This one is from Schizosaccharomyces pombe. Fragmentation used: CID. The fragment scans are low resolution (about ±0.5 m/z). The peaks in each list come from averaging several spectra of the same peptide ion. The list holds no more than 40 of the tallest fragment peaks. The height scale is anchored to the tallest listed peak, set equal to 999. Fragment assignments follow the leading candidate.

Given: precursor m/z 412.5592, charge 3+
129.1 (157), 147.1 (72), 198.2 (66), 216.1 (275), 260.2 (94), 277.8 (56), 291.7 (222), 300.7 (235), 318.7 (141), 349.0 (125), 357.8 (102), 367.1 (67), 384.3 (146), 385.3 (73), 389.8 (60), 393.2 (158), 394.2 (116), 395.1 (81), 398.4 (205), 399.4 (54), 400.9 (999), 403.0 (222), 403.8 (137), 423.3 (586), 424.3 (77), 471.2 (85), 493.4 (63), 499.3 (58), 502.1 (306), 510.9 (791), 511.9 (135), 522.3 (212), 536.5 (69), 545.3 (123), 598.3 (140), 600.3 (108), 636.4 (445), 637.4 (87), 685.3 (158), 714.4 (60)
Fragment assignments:
y1 +K: 147.1
y2 +L: 260.2
y3 +Y: 423.3
y4 +V: 522.3
y5 +N: 636.4
y5++: 318.7
y9++: 510.9
b2 +SK: 216.1
b4 +PA: 384.3
b5 +S: 471.2
b6 +E: 600.3
b6++: 300.7
b7 +N: 714.4
b7++: 357.8
b10++ +VYL: 545.3
y1-H2O: 129.1
b2-H2O: 198.2
b6-H2O++: 291.7
b8-H2O++: 398.4
b10-H2O++: 536.5
y3 isotope: 424.3
y5 isotope: 637.4
Peptide: SKPASENVYLK
Estimated confidence: 99%
PTMs: none | Molecular formula: C55H90N14O18 | Monoisotopic mass: 1234.6558 Da | Cleavages seen: 8 of 10